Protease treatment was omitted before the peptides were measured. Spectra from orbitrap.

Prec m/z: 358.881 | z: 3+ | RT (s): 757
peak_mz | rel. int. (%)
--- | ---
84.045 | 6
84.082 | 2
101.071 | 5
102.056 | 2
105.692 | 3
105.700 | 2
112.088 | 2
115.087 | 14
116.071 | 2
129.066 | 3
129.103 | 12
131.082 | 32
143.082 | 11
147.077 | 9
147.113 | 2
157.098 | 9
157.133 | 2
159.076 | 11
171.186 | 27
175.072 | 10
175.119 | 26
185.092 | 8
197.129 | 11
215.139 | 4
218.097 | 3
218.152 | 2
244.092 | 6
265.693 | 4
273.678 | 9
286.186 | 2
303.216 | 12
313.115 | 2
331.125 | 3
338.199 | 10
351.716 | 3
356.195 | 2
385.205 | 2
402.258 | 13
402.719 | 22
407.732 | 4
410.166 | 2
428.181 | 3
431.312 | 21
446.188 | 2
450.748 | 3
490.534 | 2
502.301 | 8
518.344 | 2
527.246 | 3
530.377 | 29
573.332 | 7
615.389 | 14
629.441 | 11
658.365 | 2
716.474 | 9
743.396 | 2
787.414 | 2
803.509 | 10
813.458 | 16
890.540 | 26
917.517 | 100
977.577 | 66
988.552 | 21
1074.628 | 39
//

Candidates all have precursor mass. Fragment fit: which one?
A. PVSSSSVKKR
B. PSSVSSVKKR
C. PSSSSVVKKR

Chosen: C (PSSSSVVKKR).

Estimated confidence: confident
Matched peaks: 175.119 y1, 303.216 y2, 431.312 y3, 530.377 y4, 265.693 y4(2+), 629.441 y5, 716.474 y6, 803.509 y7, 402.258 y7(2+), 890.540 y8, 977.577 y9, 185.092 b2, 446.188 b5, 286.186 y2-NH3, 428.181 b5-H2O, 527.246 b6-H2O, 157.098 a2, 1074.628 precursor, 84.082 K-NH3 immonium, 112.088 R-NH3 immonium